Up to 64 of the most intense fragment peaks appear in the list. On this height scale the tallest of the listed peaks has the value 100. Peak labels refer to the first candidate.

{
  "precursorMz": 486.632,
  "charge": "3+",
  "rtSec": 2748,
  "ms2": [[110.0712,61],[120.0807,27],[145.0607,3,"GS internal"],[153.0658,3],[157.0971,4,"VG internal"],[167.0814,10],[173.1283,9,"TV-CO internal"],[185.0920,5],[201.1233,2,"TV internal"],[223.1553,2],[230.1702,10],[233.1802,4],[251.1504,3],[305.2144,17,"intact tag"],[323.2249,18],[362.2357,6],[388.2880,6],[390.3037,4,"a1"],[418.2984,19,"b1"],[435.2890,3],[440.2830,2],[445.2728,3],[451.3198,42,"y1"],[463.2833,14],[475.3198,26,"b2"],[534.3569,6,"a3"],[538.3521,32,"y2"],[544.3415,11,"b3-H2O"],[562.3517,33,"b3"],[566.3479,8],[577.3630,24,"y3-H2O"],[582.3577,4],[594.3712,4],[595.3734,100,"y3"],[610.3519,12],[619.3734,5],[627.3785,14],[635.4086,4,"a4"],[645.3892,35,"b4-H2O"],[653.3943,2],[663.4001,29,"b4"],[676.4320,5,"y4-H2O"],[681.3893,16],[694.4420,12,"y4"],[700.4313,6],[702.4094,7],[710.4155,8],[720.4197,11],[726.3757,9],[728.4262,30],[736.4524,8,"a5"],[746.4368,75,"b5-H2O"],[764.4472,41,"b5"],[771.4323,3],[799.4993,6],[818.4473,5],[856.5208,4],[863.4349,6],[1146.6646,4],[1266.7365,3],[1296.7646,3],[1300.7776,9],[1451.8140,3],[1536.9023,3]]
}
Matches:
1. (tmtpro)-LGSTTVGSK(tmtpro) (very strong)
Modifications: a TMTpro tag on the N-terminus and a TMTpro tag on K9
Chemical formula: C51[13C]14H114N12[15N]4O20
Explained intensity: 60%
Taxon: Rattus norvegicus
Order taken from the database: none

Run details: This sample is of Rattus norvegicus origin. Sample conditions: material: hippocampus; time: young adult (8 weeks old at start); tmt mix: ethanol gavage and water gavage rats; fraction: 13. The peptides come from proteins digested with trypsin. Measured on Q Exactive HF.